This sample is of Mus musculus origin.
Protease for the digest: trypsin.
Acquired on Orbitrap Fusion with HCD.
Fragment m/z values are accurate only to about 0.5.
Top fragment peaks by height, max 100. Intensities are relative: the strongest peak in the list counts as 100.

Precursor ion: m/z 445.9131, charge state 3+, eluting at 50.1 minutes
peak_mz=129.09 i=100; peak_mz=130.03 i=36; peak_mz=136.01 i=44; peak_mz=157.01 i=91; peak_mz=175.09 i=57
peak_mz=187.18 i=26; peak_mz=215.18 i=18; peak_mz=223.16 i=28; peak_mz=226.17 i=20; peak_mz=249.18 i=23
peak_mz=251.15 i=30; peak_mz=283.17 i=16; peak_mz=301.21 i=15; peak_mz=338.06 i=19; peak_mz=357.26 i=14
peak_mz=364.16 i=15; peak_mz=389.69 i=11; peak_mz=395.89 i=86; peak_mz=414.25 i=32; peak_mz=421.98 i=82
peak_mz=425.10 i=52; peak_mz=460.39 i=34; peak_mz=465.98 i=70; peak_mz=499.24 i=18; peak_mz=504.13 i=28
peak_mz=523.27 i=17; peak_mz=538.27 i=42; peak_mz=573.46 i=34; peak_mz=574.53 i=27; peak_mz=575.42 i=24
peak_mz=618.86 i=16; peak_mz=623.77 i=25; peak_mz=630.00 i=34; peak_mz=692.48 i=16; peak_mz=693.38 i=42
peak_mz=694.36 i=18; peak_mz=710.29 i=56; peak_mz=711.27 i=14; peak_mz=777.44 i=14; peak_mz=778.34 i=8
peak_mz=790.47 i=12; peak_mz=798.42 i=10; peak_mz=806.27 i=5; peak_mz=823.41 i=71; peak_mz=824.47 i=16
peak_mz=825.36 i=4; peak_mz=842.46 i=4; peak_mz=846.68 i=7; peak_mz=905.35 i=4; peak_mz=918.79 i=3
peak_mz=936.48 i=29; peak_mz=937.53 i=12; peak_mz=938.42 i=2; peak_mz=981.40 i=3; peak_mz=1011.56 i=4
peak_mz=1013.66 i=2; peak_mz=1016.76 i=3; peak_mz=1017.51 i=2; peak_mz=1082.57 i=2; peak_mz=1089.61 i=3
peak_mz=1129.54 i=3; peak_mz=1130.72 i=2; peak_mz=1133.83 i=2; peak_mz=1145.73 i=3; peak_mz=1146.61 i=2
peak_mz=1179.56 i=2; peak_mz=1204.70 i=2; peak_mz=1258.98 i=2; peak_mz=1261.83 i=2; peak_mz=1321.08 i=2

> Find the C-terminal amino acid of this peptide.
Arginine, i.e. R.

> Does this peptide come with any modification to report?
No reportable modification.

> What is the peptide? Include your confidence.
{"VGDKILGDLSYR": 0.99}

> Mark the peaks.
{"175.09": "y1", "338.06": "y2", "425.10": "y3", "538.27": "y4", "710.29": "y6", "823.41": "y7", "936.48": "y8", "1179.56": "y10", "618.86": "y11^2", "157.01": "b2", "798.42": "b8", "806.27": "y7-NH3", "981.40": "b10-NH3", "129.09": "a2", "136.01": "imm. Y", "711.27": "y6 M+1", "824.47": "y7 M+1", "937.53": "y8 M+1"}

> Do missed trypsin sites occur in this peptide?
Missed after K4; count 1.

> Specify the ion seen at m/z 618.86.
m/z 618.86 is labelled y11^2, which refers to the last 11 residues (GDKILGDLSYR), charge 2+.